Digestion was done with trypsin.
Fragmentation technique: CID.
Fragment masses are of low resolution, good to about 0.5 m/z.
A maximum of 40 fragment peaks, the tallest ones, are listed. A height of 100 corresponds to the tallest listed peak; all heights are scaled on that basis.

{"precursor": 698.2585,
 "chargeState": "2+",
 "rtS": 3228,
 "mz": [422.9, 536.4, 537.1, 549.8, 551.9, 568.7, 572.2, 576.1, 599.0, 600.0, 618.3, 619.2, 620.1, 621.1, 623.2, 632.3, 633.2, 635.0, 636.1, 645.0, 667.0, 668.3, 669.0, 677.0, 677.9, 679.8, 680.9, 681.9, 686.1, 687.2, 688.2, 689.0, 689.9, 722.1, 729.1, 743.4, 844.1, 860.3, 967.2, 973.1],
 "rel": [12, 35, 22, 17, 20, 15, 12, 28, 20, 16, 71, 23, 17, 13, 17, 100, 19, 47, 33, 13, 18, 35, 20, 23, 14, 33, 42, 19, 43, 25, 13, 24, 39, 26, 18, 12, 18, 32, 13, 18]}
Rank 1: C[Carbamidomethyl]DFEDC[Carbamidomethyl]HWLN (0.98)
Elemental formula: C59H78N16O20S2 | Precursor error: +0.3 ppm | Share of listed intensity explained: 33%
Peak identities: 632.3 -> b9++ | 618.3 -> y9++ | 689.9 -> precursor-NH3++ | 689.0 -> precursor-H2O++ | 551.9 -> b4+ | 729.1 -> y5+ | 973.1 -> y7+ | 667.0 -> b5+ | 844.1 -> y6+ | 422.9 -> b3+